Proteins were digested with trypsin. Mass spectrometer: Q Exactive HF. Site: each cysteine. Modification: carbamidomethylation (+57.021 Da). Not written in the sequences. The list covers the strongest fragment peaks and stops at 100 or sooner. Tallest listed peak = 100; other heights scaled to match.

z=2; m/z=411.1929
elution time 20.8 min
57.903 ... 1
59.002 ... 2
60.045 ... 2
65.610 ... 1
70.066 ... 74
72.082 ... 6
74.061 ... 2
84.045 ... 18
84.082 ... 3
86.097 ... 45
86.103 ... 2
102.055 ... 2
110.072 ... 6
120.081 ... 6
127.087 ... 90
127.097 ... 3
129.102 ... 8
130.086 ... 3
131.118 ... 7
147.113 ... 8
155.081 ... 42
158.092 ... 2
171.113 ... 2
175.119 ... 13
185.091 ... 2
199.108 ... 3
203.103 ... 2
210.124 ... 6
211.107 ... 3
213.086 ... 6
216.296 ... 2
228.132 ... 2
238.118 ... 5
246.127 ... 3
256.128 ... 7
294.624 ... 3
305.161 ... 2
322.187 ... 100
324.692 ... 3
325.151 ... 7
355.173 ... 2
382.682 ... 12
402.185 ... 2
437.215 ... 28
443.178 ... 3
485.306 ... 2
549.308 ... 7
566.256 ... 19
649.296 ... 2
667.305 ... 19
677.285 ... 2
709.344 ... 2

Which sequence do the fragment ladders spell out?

The precursor at m/z 411.1929, charge 2+, has a neutral mass of 820.371 Da.

y ions in order from the C-terminus, measured from water plus a proton (19.018):
y1 175.119: +156.101 = R
y2 322.187: +147.068 = F
y3 437.215: +115.028 = D
y4 566.256: +129.041 = possibly E
y5 667.305: +101.049 = T
End of the y ladder to MH+: 154.07 = a gap that fits G + P (order open)

For the b series, read from the N-terminus and start from a proton (1.007):
b2 155.081: +154.074 = a gap that fits G + P (order open)
b3 256.128: +101.047 = T

Putting the steps together: (154.074 Da)T(129.041 Da)DFR. This is not a full sequence.

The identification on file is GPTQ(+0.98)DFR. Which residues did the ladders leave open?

- GP: calculated 154.074, observed 154.074
- Q(+0.98): calculated 129.043, observed 129.041
The peptide's calculated mass is 820.372 Da.

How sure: almost certain, 99%
Assigned peaks: 70.07 immonium P | 74.06 immonium T | 120.08 immonium F | 127.09 a2 | 155.08 b2 | 158.09 y1-NH3 | 171.11 internal PT-CO | 175.12 y1 | 199.11 internal PT | 228.13 a3 | 238.12 b3-H2O | 256.13 b3 | 305.16 y2-NH3 | 322.19 y2 | 325.15 y5-H2O++ | 382.68 y6++ | 402.19 precursor-H2O++ | 437.22 y3 | 443.18 internal PTQ(+0.98)D | 566.26 y4 | 649.30 y5-H2O | 667.31 y5